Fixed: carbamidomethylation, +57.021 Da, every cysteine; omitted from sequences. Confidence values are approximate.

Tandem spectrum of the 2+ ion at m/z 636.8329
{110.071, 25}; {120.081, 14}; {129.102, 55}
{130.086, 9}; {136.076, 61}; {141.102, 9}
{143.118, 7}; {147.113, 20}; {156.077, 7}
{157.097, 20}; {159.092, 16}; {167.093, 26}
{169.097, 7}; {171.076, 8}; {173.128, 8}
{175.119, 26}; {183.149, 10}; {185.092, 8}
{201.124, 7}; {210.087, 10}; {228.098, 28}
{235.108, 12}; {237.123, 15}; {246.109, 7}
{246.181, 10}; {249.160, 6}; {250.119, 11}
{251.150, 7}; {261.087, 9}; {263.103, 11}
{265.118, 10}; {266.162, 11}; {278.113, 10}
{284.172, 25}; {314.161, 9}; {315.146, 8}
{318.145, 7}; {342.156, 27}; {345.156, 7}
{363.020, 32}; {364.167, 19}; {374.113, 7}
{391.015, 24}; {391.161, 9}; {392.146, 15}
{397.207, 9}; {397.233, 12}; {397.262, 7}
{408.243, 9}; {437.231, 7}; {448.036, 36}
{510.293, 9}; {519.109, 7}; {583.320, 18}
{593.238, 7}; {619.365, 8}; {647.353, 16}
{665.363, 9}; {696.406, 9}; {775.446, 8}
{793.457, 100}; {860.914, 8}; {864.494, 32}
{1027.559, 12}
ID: GSTYAPIGEIHK
Assignment confidence: 99%
Other possibilities: none
Mods: none; Precursor error: +0.2 ppm; Matched intensity: 47%; Cleavages seen: 7 of 11; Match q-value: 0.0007; From protein: Calcium-transporting ATPase (ATP2A2, A0AAA9T933); Protein positions: 386-397; Organism: Bos taurus; Neutral mass: 1271.651 Da; Residues the ladder does not order: G1-T3, G8-I10
Interpreted peaks: 793.457 y7, 136.076 imm(Y), 129.102 y1-H2O, 864.494 y8, 228.098 b3-H2O, 110.071 imm(H), 284.172 y2, 147.113 y1, 583.320 y5, 647.353 int. PIGEIH, 397.233 y7++, 1027.559 y9, 266.162 y2-H2O, 510.293 int. PIGEI, 696.406 y6, 397.207 int. PIGE, 130.086 y1-NH3, 391.161 b4-H2O, 775.446 y7-H2O, 246.109 b3

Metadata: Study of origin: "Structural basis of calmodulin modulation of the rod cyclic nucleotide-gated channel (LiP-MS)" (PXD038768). The sample comes from Bos taurus. Limited proteolysis coupled to mass spectrometry (LiP-MS) was used to map structural changes in the rod cyclic nucleotide-gated channel when it binds calmodulin, directly in native bovine rod outer segment membranes. Membrane suspensions were incubated with increasing amounts of calmodulin (0-3 ug) and briefly digested with proteinase K (LiP), or mock-treated with water as trypsin-only controls, in quadruplicates. Rod outer segments in LiP buffer, calmodulin titration, 5 min proteinase K or water, boiled, deoxycholate, TCEP/iodoacetamide, trypsin/Lys-C, C18 cleanup; Easy-nLC 1200 C18 120 min gradient, Orbitrap Exploris 480, 41-window DIA; pooled DDA for library. The sample: material: rod outer segment membranes. The sample was digested using trypsin. Instrument and fragmentation method: Orbitrap Exploris 480, HCD.